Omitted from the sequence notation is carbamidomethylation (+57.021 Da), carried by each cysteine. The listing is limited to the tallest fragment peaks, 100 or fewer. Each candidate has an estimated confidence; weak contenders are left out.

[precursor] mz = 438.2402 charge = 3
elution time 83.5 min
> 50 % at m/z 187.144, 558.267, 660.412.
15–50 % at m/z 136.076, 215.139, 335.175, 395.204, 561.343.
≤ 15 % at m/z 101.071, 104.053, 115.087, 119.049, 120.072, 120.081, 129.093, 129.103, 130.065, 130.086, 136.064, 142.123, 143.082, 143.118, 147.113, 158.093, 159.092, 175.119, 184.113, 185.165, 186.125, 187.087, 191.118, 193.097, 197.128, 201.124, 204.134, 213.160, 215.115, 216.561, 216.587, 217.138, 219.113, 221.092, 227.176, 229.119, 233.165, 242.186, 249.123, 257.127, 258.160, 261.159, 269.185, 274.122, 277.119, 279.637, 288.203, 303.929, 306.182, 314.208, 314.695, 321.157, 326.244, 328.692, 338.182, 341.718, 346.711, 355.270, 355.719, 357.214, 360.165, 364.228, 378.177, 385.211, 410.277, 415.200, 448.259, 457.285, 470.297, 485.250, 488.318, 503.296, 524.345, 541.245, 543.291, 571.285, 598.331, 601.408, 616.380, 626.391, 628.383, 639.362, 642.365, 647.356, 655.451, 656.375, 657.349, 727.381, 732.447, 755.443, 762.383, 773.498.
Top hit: LKLDWVYGYR
Match confidence: 99%
Lower-ranked matches: none
Explained intensity: 28%
Bond coverage: 8 of 9
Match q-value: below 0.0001
Organism: Mus musculus
Order taken from the database: L1-K2
Explained peaks: imm. Y (136.076) | y(1)-NH3 (158.093) | imm. W (159.092) | y(1) (175.119) | b(2) (242.186) | y(4)++ (279.637) | y(2)-NH3 (321.157) | b(5)++ (328.692) | y(2) (338.182) | b(3) (355.270) | int KLD (357.214) | y(3)-NH3 (378.177) | y(3) (395.204) | int LDW (415.200) | b(4) (470.297) | y(4)-NH3 (541.245) | int KLDW (543.291) | y(4) (558.267) | a(5) (628.383) | b(5) (656.375) | b(6) (755.443)
Another precursor seems to contribute: TLVLLMGK [z=2] - y(1) (147.113) | y(2) (204.134) | b(2) (215.139) | b(3) (314.208) | y(3) (335.175) | y(4) (448.259) | y(5) (561.343) | y(6) (660.412) | y(7) (773.498)

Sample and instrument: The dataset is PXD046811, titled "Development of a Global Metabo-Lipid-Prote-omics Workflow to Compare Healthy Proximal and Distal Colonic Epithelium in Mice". Sample from Mus musculus. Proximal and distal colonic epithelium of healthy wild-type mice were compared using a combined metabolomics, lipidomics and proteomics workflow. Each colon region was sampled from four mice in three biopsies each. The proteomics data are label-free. Recorded for this sample: genotype: wild type; health: healthy. Digest: trypsin. Fragmentation by HCD; spectra measured on Q Exactive HF-X.